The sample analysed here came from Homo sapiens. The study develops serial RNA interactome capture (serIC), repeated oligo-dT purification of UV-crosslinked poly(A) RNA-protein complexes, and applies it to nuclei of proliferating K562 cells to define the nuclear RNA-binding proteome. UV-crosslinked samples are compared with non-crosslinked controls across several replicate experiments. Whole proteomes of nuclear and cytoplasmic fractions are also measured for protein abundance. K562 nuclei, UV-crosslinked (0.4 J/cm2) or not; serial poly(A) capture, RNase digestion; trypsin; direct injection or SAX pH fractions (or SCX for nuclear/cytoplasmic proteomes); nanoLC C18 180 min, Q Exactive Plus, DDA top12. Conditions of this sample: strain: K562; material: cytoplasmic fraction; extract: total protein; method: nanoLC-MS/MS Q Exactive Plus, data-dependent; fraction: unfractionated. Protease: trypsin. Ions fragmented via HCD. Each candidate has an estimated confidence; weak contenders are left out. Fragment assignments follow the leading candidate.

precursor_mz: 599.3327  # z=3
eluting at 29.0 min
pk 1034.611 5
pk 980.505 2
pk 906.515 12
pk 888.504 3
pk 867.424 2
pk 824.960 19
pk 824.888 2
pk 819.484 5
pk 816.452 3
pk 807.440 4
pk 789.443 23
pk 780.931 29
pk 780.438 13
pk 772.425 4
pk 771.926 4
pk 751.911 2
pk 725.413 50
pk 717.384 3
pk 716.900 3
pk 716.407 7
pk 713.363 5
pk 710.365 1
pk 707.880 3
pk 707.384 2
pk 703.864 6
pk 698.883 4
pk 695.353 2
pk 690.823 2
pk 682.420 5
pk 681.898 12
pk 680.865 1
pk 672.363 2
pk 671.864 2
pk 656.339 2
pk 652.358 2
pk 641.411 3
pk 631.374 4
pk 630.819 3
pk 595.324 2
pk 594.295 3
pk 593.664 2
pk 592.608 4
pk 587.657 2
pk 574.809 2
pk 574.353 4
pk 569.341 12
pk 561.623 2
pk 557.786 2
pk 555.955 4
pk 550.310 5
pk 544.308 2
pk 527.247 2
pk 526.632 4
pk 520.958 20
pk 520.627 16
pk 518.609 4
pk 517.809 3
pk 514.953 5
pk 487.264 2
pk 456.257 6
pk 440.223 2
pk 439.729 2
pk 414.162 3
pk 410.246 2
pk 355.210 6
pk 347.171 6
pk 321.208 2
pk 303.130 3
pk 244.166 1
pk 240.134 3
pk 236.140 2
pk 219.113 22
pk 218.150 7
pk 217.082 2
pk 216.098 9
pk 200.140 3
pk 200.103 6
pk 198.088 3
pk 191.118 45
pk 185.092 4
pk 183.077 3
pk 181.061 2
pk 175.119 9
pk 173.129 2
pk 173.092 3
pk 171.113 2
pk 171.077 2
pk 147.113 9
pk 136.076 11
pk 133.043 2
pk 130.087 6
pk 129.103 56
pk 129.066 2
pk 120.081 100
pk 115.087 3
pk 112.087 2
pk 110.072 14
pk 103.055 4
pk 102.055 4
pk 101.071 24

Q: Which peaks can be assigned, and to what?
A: 120.081: F immonium, 129.103: y1-H2O, 725.413: y13^2, 191.118: a2, 101.071: Q immonium, 789.443: y14^2, 219.113: b2, 824.960: y15^2, 110.072: H immonium, 780.438: y14-H2O^2, 906.515: y8, 569.341: y5, 681.898: y12^2, 147.113: y1, 216.098: int(QS), 218.150: y2, 716.407: y13-H2O^2, 130.087: y1-NH3, 456.257: y4, 200.103: int(AQ), 355.210: y3, 347.171: b3, 1034.611: y9, 682.420: y6, 819.484: y7, 550.310: y15^3, 574.353: y10^2, 526.632: y14^3, 631.374: y11^2, 716.900: y13-NH3^2, 303.130: int(STN), 200.140: y2-H2O, 888.504: y8-H2O, 198.088: int(QS-H2O), 517.809: y9^2, 410.246: y7^2, 557.786: b10^2

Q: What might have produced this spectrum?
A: FAQSTNLKSHILTHAK (99%)